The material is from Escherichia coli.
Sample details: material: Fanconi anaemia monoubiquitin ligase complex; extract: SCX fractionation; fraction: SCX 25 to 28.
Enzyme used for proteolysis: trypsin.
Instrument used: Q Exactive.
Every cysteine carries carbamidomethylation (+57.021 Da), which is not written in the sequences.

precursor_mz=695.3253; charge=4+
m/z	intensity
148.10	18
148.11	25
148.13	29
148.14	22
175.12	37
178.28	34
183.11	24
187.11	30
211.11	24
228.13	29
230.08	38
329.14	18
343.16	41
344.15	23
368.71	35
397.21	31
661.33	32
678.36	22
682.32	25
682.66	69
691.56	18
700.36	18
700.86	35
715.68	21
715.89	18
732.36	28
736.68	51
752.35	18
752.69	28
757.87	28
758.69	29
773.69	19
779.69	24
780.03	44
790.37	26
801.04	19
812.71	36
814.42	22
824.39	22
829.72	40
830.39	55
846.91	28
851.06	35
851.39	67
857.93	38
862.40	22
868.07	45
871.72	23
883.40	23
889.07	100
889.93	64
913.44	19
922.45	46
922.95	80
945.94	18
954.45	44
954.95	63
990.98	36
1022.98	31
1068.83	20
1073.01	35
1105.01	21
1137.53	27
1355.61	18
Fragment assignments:
175.12: y1 +R
368.71: y5^2
732.36: y11^2
889.93: y14^2 +SID
954.45: y15^2 +E
1022.98: y16^2 +H
682.32: y16^3
736.68: y17^3 +Y
779.69: y18^3 +E
812.71: y19^3 +V
851.06: y20^3 +D
889.07: y21^3 +N
228.13: b2 +LN
343.16: b3 +D
700.36: y11-64^2
857.93: y14-64^2
922.45: y15-64^2
945.94: y15-17^2
990.98: y16-64^2
211.11: b2-17
329.14: int(NDV)
344.15: int(DVE)
780.03: y18^3 iso1
851.39: y20^3 iso1
922.95: y15-64^2 iso1
954.95: y15^2 iso1
Suggested sequence: LNDVEYHESIDEM[Oxidation]KHADRYIER - high, 99%
Formula: C118H180N34O42S | Precursor error: +0.2 ppm | Matched intensity: 50% | Cleavages seen: 11 of 21 | Protein: Bacterioferritin (bfr, P0ABD3) | Position in protein: 40-61 | Taxon: Escherichia coli | Observed mass: 2777.272 Da